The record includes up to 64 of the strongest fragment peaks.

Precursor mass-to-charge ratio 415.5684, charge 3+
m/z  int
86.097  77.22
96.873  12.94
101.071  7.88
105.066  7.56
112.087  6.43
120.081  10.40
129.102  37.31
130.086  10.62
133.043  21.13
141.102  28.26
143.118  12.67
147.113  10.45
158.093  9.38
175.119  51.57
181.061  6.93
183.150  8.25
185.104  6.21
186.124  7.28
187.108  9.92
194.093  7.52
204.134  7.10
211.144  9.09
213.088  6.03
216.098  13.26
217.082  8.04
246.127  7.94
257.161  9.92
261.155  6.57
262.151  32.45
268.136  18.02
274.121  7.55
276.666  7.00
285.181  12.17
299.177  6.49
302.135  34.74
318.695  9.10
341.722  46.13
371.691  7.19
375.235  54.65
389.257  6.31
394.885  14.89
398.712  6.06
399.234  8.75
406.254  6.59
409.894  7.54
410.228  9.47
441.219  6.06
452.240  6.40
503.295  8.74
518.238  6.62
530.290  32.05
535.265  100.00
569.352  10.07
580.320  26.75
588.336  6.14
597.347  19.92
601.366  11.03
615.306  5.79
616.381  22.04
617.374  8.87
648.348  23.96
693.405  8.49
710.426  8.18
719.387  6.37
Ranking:
  (cam)-KRPSALC(cam)LSR (75%)
  K(cam)RPSALC(cam)LSR (15%)
Observed mass: 1243.683 Da
Ions assigned, assuming the first: immonium L/I = 86.097, immonium R-NH3 = 112.087, immonium C(cam) = 133.043, y1-NH3 = 158.093, y1 = 175.119, b1 = 186.124, int. LC(cam)-CO = 246.127, y2 = 262.151, y4^2+ = 268.136, int. LC(cam) = 274.121, b5^2+ = 299.177, y3 = 375.235, precursor-NH3^3+ = 409.894, precursor-NH3^3+ isotope = 410.228, y8^2+ = 452.240, y4-NH3 = 518.238, y9^2+ = 530.290, y4 = 535.265, a5 = 569.352, b5-NH3 = 580.320, b5 = 597.347, y5 = 648.348, b6-NH3 = 693.405, b6 = 710.426, y6 = 719.387

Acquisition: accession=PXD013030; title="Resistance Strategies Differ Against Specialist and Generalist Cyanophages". Recorded for this sample: organism: Synechococcus; treatment: cyanophage infection. Proteins were cut into peptides with trypsin. Instrument: Q Exactive, HCD.